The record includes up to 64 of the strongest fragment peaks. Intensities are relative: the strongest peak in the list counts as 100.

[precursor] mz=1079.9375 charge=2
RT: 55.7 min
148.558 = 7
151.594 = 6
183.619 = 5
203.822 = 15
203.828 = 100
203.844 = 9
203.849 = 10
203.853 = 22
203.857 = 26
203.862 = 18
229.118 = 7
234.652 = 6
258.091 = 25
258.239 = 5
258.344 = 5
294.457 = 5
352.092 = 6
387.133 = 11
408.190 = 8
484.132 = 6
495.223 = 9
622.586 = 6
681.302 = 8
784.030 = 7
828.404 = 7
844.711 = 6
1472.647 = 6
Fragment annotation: y3+ +C[Carbamidomethyl]TK 408.19, y4+ +S 495.22, y5+ +W 681.30, b2+ +VE 229.12
Assignment: VEPC[Carbamidomethyl]ETC[Carbamidomethyl]TC[Carbamidomethyl]NGGLWSC[Carbamidomethyl]TK (0.60)
Measured neutral mass: 2157.860 Da

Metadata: The peptides come from proteins digested with trypsin. MS used: Q Exactive.